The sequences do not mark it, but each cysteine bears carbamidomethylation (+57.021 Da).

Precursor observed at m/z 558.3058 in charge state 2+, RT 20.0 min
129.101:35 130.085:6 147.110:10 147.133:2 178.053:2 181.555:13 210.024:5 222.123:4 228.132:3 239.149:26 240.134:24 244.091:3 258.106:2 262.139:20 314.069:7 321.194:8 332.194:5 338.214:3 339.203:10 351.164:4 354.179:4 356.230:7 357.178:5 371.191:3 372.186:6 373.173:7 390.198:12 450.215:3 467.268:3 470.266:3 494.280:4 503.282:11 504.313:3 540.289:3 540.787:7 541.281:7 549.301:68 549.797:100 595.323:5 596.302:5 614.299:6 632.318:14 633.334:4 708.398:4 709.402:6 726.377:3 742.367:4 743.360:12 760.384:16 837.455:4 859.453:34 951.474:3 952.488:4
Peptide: QKVQELQDK (0.99)
Modifications: none | Precursor mass error: -1.1 ppm | Organism: Bos taurus
Fragment assignments: {"y1-18": 129.101, "y1-17": 130.085, "y1": 147.110, "b2-18": 239.149, "b2-17": 240.134, "internal QD": 244.091, "y2": 262.139, "b3-18": 338.214, "b3-17": 339.203, "b3": 356.230, "internal VQE": 357.178, "internal QEL": 371.191, "y3-18": 372.186, "y3-17": 373.173, "y3": 390.198, "b4-17": 467.268, "y8^2+": 494.280, "y4": 503.282, "parent-18^2+": 549.301, "parent-17^2+": 549.797, "b5-18": 595.323, "b5-17": 596.302, "y5": 632.318, "b6-18": 708.398, "y6-18": 742.367, "y6-17": 743.360, "y6": 760.384, "b7-17": 837.455, "y7": 859.453, "b8-18": 951.474, "b8-17": 952.488}

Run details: Species sampled: Homo sapiens. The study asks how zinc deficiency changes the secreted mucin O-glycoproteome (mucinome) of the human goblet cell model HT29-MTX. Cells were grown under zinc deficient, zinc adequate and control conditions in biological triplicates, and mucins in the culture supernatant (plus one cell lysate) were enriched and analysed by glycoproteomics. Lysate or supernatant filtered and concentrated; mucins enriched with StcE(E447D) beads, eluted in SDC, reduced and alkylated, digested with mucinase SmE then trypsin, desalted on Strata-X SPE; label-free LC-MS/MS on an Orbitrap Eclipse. Proteolysis was carried out with trypsin. Acquisition: HCD on Orbitrap Eclipse.